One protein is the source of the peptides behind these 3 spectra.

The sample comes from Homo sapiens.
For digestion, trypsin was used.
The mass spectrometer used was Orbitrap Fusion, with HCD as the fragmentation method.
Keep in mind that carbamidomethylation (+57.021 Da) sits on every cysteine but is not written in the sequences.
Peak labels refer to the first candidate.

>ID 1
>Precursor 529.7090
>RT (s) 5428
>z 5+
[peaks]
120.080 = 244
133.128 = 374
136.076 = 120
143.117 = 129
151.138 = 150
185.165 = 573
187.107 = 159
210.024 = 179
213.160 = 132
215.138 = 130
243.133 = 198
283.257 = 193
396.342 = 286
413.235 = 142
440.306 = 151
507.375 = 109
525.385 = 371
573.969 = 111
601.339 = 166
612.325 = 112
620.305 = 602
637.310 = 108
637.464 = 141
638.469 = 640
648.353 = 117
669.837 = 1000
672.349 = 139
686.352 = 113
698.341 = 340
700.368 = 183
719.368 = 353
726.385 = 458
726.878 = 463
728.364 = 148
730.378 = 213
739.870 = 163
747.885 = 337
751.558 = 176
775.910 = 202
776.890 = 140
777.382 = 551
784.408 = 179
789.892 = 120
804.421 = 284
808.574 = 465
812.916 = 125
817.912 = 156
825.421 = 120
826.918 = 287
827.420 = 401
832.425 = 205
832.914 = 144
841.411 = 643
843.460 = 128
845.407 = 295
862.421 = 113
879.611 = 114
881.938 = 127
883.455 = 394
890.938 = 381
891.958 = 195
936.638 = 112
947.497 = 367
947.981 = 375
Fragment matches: 151.138 = y1 +K[+4.0251], 283.257 = y2 +K[+4.0251], 396.342 = y3 +I, 525.385 = y4 +E, 638.469 = y5 +L, 751.558 = y6 +L, 808.574 = y7 +G, 879.611 = y8 +A, 440.306 = y8^2, 936.638 = y9 +G, 213.160 = b2 +IV, 726.385 = b12^2, 775.910 = b13^2 +V, 804.421 = b14^2 +G, 883.455 = b16^2 +TG, 947.497 = b18^2 +AG, 133.128 = y1-18, 507.375 = y4-18, 185.165 = a2
Proposed peptides:
- IVSR[+6.0201]PEELR[+6.0201]EDDVGTGAGLLEIK[+4.0251]K[+4.0251] 99%

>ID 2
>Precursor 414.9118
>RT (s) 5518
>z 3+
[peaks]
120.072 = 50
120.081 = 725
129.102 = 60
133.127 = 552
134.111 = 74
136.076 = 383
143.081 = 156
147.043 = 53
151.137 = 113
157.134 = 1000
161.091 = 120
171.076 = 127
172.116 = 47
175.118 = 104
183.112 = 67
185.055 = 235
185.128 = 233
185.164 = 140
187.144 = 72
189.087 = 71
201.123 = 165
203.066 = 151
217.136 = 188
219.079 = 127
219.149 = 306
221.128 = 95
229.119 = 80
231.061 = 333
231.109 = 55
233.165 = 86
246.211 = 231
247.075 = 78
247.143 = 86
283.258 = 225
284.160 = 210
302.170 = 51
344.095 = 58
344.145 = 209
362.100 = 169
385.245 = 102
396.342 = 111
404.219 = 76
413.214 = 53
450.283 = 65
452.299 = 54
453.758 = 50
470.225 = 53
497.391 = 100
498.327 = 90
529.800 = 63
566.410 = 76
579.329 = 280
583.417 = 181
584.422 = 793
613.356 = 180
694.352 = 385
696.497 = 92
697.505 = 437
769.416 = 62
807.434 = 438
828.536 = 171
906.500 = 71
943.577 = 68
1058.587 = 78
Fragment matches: 151.137 = y1 +K[+4.0251], 283.258 = y2 +K[+4.0251], 396.342 = y3 +L, 497.391 = y4 +T, 584.422 = y5 +S, 697.505 = y6 +I, 828.536 = y7 +M, 943.577 = y8 +D, 1058.587 = y9 +D, 529.800 = y9^2, 185.128 = b2 +AL, 133.127 = y1-18, 134.111 = y1-17, 566.410 = y5-18, 157.134 = a2, 284.160 = IST-18 internal, 302.170 = IST internal, 344.145 = LDD internal, 362.100 = DDM internal
Proposed peptides:
- ALDDMISTLK[+4.0251]K[+4.0251] 99%

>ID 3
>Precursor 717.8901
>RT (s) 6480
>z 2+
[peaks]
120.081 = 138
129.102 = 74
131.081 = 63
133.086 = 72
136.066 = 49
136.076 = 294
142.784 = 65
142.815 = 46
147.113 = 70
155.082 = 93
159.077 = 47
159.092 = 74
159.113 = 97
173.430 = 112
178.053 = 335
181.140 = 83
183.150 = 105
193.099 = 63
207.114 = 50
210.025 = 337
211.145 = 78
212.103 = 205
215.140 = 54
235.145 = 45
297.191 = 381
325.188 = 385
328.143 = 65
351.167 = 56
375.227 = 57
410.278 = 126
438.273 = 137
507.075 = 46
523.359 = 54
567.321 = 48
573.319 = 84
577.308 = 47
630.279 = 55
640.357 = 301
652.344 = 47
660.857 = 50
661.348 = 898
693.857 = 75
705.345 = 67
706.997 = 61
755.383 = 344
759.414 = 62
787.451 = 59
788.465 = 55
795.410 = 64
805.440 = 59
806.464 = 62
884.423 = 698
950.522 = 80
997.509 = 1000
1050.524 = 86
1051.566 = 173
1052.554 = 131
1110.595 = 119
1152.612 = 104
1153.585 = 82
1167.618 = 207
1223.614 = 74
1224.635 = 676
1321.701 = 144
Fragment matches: 181.140 = y1 +R[+6.0201], 640.357 = y5, 755.383 = y6 +D, 884.423 = y7 +E, 997.509 = y8 +I, 1110.595 = y9 +I, 1167.618 = y10 +G, 1224.635 = y11 +G, 1321.701 = y12 +P, 661.348 = y12^2, 211.145 = b2 +IP, 325.188 = b4 +GG, 438.273 = b5 +I, 652.344 = y12-18^2, 183.150 = a2, 297.191 = a4, 410.278 = a5, 155.082 = PG internal, 212.103 = PGG internal
Proposed peptides:
- IPGGIIEDSCVLR[+6.0201] 99%

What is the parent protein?
T-complex protein 1 subunit gamma (CCT3, P49368).

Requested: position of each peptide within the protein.
ALDDMISTLKK (129-139), IPGGIIEDSCVLR (204-216), IVSRPEELREDDVGTGAGLLEIKK (331-354).

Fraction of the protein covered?
The coverage comes to 48 of 545 residues, or 9%.